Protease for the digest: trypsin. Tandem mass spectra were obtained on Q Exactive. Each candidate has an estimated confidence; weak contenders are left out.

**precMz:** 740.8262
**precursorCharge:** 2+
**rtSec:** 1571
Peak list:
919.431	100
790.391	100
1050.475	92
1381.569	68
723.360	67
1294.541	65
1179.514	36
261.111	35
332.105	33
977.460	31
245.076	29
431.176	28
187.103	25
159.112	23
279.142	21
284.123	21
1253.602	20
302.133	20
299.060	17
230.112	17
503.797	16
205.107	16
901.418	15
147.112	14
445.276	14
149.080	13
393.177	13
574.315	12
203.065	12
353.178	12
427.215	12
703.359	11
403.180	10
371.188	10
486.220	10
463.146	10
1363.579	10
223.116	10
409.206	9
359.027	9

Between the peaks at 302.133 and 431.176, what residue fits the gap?
A difference of 129.043 is observed; it matches glutamate (E), residue mass 129.043.

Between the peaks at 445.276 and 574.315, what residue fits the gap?
A residue mass of 129.043, that of glutamate (E), matches the observed gap of 129.039.

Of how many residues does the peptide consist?
Peptide length = 13 residues.

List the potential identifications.
VSDEMESEENAIK
Estimated probability: 0.99

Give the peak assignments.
{"y1": 147.112, "a2": 159.112, "internal SD": 203.065, "internal DE": 245.076, "b3-H2O": 284.123, "b3": 302.133, "internal SDE": 332.105, "a4": 403.180, "b4": 431.176, "y4": 445.276, "internal SDEM": 463.146, "y5": 574.315, "y6": 703.359, "y7": 790.391, "y8-H2O": 901.418, "y8": 919.431, "y9": 1050.475, "y10": 1179.514, "y11": 1294.541, "y12": 1381.569}

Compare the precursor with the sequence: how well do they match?
Using the theoretical m/z of 740.8272, one obtains an error of -1.4 ppm.

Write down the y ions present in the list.
y1, y4, y5, y6, y7, y8, y9, y10, y11 and y12.

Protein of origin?
(thale cress) hypothetical protein (AT9943_LOCUS5059, A0A7G2E7P8), residues 531 to 543; the same sequence is also encoded elsewhere (other genes: 1).

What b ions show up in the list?
b3 and b4.